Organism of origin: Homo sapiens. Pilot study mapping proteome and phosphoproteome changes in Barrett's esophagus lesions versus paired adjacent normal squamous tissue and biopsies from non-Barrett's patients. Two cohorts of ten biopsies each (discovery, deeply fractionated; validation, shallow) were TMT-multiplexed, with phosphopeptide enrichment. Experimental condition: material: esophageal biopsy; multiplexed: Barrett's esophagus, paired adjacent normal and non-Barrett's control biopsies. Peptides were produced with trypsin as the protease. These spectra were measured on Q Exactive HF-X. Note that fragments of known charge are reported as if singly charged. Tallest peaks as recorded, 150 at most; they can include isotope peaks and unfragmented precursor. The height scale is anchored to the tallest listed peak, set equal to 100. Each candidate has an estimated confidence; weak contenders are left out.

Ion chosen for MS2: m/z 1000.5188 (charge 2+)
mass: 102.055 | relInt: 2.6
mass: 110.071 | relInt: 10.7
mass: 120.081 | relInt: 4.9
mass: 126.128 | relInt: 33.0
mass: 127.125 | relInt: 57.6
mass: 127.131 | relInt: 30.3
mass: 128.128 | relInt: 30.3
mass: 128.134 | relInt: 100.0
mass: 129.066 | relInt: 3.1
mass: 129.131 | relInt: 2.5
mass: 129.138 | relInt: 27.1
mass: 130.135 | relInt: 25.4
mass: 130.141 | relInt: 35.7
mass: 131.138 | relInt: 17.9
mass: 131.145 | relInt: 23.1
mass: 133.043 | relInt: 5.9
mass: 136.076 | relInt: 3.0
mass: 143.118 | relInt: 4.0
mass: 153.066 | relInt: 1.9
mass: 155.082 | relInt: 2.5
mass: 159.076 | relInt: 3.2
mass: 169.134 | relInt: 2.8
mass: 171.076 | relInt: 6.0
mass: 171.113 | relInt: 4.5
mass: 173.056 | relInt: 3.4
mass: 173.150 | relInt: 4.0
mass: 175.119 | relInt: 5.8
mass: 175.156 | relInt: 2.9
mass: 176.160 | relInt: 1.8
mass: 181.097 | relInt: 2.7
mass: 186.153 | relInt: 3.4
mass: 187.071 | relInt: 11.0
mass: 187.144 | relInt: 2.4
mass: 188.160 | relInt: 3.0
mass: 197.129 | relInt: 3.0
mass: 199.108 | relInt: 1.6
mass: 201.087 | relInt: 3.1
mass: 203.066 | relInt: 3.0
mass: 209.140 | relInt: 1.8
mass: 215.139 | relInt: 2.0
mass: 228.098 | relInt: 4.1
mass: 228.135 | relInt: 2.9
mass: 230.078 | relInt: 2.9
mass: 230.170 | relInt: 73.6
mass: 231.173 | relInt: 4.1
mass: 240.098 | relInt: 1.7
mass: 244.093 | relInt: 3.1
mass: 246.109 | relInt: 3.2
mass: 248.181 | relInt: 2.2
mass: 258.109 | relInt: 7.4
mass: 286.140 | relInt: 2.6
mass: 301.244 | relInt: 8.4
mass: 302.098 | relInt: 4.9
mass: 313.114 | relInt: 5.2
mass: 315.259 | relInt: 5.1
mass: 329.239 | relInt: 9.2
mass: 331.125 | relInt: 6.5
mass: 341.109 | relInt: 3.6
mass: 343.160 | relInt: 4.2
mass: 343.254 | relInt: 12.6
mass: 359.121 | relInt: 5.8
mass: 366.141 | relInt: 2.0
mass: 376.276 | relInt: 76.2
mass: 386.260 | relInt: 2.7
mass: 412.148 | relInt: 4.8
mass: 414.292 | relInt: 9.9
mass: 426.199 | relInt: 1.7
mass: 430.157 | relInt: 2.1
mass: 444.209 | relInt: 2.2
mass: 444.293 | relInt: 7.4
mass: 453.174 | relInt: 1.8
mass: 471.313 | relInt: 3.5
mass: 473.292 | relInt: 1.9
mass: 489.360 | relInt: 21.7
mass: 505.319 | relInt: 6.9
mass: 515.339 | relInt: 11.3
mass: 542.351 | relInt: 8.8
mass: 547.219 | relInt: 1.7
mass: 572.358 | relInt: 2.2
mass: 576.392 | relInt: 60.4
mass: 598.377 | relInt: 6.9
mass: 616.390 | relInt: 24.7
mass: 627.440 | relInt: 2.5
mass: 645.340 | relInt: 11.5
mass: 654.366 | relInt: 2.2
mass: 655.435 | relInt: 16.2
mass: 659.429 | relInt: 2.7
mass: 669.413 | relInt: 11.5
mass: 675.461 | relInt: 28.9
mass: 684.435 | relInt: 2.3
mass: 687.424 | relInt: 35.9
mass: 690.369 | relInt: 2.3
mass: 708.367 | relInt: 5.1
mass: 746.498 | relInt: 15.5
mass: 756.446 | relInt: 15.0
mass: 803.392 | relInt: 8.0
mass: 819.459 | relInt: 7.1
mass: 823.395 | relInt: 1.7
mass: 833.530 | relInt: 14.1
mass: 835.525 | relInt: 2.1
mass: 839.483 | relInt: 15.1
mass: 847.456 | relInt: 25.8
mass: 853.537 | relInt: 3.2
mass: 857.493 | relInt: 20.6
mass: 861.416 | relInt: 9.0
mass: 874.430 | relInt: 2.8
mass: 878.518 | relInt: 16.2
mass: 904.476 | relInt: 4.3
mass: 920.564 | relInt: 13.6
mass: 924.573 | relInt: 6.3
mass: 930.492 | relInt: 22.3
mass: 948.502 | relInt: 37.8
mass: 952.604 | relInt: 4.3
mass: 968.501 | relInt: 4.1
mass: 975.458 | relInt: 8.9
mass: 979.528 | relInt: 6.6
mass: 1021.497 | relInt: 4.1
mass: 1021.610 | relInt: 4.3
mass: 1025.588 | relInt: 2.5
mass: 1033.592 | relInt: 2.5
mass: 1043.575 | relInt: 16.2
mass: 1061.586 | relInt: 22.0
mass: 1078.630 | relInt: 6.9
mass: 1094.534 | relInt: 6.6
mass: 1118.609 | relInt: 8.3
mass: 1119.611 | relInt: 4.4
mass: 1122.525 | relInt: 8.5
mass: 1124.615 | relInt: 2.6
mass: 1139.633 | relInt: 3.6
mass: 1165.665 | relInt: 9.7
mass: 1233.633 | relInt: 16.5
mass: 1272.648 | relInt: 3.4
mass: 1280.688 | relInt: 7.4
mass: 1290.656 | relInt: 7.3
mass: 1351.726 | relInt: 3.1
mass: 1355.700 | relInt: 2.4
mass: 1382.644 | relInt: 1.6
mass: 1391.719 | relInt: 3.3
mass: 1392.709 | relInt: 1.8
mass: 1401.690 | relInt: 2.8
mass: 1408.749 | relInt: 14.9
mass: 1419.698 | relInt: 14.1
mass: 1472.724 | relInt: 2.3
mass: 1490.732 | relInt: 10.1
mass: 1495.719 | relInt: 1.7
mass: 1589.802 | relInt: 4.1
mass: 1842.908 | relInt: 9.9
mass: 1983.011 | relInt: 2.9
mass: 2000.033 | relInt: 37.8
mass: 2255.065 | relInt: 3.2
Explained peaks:
y1 +K(tmt)	376.276
y2 +E	505.319
y5 +PYL	878.518
y6 +F	1025.588
y7 +N	1139.633
y9 +TN(deam)	1355.700
b1 +(tmt)-V	329.239
b2 +G	386.260
b3 +S	473.292
b5 +GD	645.340
b7 +TN(deam)	861.416
b8 +N	975.458
b9 +F	1122.525
b11 +PY	1382.644
b12 +L	1495.719
a1	301.244
a9	1094.534
p	2000.033
E immonium	102.055
F immonium	120.081
Y immonium	136.076
tag ion	230.170
reporter ion	126.128
reporter ion	127.125
reporter ion	127.131
reporter ion	128.128
reporter ion	128.134
reporter ion	129.131
reporter ion	129.138
reporter ion	130.135
reporter ion	130.141
reporter ion	131.138
reporter ion	131.145
tag ion 13C	231.173
ID: (tmt)-VGSGDTN(deam)NFPYLEK(tmt) [high, 95%]
Protein match: N-acetylneuraminate-9-phosphate synthase (NANS, Q9NR45)
Residues: 132-145
Protein's organism: Homo sapiens
Neutral mass: 1999.023 Da
Order not fixed by the main ion series: G4-D5, T6-N7, P10-Y11